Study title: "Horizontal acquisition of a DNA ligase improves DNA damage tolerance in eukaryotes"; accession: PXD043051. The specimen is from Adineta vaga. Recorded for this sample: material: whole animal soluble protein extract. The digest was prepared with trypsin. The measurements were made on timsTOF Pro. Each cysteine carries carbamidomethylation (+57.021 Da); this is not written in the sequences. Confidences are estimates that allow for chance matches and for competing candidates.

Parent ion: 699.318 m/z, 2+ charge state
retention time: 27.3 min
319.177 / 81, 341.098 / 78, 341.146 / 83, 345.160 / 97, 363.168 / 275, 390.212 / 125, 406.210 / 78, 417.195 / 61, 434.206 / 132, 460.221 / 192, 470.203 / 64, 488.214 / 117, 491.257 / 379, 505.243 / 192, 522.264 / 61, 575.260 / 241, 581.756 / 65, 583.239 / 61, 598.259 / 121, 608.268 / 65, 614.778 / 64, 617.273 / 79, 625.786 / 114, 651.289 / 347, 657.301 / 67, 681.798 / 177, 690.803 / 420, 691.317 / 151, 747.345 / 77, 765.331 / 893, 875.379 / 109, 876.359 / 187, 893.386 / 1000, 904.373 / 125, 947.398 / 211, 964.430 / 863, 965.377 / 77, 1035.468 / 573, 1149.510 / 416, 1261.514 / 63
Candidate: FTNAAQNCTAGSR
ID confidence: secure
PTMs: only the fixed ones
Share of listed intensity explained: 82%
Backbone bonds with an ion: 10 of 12
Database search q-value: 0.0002
Specificity: one end was not made by the enzyme
Order taken from the database: G11-R13
Annotated peaks:
  319.177 y3
  390.212 y4
  491.257 y5
  651.289 y6
  765.331 y7
  893.386 y8
  964.430 y9
  1035.468 y10
  1149.510 y11
  575.260 y11²⁺
  625.786 y12²⁺
  363.168 b3
  434.206 b4
  505.243 b5
  747.345 b7
  875.379 y8-H2O
  876.359 y8-NH3
  947.398 y9-NH3
  617.273 y12-NH3²⁺
  345.160 b3-H2O
  488.214 b5-NH3
  406.210 a4
  690.803 precursor-NH3²⁺